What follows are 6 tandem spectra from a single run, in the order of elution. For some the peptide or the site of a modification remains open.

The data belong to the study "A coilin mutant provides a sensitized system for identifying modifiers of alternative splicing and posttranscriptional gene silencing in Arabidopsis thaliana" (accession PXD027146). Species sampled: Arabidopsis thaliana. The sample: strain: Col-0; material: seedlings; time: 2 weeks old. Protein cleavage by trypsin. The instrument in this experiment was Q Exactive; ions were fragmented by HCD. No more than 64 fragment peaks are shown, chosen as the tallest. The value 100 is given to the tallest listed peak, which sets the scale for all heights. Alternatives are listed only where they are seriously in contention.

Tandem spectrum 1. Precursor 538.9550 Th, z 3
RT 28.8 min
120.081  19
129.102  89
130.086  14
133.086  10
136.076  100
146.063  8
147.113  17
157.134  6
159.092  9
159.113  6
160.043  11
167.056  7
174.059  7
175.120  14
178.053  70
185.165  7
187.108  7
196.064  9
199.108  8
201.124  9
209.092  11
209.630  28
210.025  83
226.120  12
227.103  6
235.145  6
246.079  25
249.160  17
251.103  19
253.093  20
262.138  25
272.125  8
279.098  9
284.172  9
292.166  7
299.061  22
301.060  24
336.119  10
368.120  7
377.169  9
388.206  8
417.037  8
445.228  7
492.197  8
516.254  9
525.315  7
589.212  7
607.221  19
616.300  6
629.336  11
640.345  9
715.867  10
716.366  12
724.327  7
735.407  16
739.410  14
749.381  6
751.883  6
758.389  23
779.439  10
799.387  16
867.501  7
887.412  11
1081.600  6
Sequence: VGDYVDVKVN[Deamidated]GAIHK
Confidence: 98%
Backbone bonds with an ion: 9 of 14
Residues whose order the peaks leave open: G2-D3, Y4-V5, D6-V7, G11-I13
Peak labels: 129.102: a2, 130.086: y1-NH3, 136.076: imm(Y), 147.113: y1, 272.125: b3, 284.172: y2, 336.119: internal GDY, 525.315: y5, 640.345: y6, 739.410: y7, 758.389: y14²⁺, 867.501: y8, 1081.600: y10

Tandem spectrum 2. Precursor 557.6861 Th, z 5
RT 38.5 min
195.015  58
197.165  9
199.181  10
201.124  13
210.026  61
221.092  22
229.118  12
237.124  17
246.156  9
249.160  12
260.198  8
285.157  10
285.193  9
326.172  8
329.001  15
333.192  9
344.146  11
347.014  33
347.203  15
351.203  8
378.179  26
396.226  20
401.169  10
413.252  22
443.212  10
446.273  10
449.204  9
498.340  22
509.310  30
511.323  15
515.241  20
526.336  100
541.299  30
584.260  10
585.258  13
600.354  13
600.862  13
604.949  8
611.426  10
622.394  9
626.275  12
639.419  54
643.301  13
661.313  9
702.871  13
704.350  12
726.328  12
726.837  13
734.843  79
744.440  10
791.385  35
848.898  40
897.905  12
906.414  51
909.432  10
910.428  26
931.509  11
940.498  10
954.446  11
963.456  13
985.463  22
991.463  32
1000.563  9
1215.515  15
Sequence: KGVQLLYGLDDLPRPSQMEQHC[Carbamidomethyl]AK at M+1
Confidence: 99%
Backbone bonds with an ion: 13 of 23
Residues whose order the peaks leave open: K1-V3, G8-L9, P13-R14, P15-E19, C22-K24
Peak labels: 201.124: y2-NH3, 221.092: internal YG, 229.118: internal LD, 285.157: internal GVQ, 285.193: b3, 326.172: internal DLP, 344.146: internal LDD, 378.179: y3, 396.226: b4-NH3, 401.169: internal GLDD, 413.252: b4, 449.204: internal YGLD, 498.340: a5, 509.310: b5-NH3, 515.241: y4, 526.336: b5, 611.426: a6, 622.394: b6-NH3, 626.275: y5-NH3, 639.419: b6, 643.301: y5, 661.313: y17³⁺, 726.328: y12-NH3²⁺, 734.843: y12²⁺, 791.385: y13²⁺, 848.898: y14²⁺, 897.905: y15-NH3²⁺, 906.414: y15²⁺, 954.446: y16-NH3²⁺, 991.463: y17²⁺, 1215.515: y10

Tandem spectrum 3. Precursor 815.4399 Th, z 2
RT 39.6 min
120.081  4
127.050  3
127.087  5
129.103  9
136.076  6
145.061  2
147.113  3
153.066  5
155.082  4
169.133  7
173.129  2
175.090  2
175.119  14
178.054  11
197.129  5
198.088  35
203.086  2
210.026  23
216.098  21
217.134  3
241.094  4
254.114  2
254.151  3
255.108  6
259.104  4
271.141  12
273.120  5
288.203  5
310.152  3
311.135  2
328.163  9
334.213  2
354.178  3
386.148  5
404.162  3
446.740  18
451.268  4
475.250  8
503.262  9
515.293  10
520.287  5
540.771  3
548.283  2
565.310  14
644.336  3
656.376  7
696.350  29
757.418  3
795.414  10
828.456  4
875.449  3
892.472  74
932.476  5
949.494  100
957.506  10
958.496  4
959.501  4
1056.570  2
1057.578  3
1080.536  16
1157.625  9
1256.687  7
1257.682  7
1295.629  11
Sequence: GNSIVTVEALEPVGRS at M+2
Confidence: 90%
Backbone bonds with an ion: 9 of 15
Residues whose order the peaks leave open: G1-S3, P12-S16
Peak labels: 241.094: b3-H2O, 259.104: b3, 354.178: b4-H2O, 515.293: y5, 644.336: y6, 757.418: y7, 828.456: y8, 957.506: y9, 1056.570: y10, 1057.578: y10 M+1, 1157.625: y11, 1256.687: y12, 1257.682: y12 M+1

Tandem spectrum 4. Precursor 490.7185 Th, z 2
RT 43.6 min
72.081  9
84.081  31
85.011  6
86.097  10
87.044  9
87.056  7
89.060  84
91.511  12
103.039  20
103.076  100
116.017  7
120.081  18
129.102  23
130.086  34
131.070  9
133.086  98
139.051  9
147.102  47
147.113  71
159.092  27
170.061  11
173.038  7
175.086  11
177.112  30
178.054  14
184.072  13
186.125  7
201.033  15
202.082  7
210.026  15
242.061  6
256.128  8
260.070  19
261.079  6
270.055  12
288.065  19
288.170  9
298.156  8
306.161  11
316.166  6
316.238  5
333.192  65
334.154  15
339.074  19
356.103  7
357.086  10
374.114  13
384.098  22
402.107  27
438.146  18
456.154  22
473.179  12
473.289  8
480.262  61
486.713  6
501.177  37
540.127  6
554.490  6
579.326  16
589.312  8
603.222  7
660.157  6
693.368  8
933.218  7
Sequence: C[Pyro-carbamidomethyl]GSNVFWK
Confidence: 75%
Peak labels: 72.081: imm(V), 84.081: imm(K-NH3), 87.056: imm(N), 116.017: a1, 120.081: imm(F), 129.102: y1-H2O, 130.086: y1-NH3, 147.113: y1, 159.092: imm(W), 173.038: a2, 201.033: b2, 260.070: a3, 270.055: b3-H2O, 288.065: b3, 316.166: y2-NH3, 333.192: y2, 374.114: a4, 384.098: b4-H2O, 402.107: b4, 473.179: a5, 480.262: y3, 501.177: b5, 579.326: y4, 693.368: y5

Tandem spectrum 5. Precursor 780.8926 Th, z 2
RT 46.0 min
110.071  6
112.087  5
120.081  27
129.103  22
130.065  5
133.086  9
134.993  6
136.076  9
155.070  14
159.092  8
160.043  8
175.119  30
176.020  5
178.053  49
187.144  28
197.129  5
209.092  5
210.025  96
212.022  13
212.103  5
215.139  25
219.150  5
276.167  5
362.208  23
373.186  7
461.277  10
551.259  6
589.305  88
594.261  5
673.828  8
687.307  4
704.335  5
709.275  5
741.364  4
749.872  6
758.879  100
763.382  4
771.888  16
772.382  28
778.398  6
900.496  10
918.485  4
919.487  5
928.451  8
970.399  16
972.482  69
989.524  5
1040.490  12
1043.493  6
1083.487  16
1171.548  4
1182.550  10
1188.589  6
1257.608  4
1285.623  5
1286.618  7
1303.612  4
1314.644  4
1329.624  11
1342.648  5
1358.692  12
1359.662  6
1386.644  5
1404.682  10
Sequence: TLFVINFDAQNTR + a sodium ion in place of a proton (+21.982 Da) (site open)
Confidence: 90%
Peak labels: 112.087: imm(R-NH3), 120.081: imm(F), 175.119: y1, 187.144: a2, 197.129: b2-H2O, 215.139: b2, 276.167: y2, 362.208: b3, 373.186: y3-NH3, 461.277: b4, 589.305: y5, 673.828: y11²⁺, 771.888: parent-H2O²⁺, 772.382: parent-NH3²⁺, 970.399: y8-NH3, 972.482: b8, 1083.487: y9-NH3, 1182.550: y10-NH3, 1285.623: b11, 1286.618: b11 M+1, 1329.624: y11-NH3

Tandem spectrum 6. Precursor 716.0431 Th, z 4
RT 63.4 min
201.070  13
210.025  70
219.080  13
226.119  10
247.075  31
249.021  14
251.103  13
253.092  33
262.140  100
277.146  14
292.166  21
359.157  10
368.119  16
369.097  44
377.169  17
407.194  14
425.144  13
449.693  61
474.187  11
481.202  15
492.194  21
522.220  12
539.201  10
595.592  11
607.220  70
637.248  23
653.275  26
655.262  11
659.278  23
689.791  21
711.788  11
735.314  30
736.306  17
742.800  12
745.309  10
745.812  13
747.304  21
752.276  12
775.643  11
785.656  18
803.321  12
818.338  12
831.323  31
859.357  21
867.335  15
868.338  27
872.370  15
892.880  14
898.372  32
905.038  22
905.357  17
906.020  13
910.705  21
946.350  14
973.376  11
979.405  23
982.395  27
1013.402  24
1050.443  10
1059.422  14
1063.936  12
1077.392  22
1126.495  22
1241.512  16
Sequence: not identified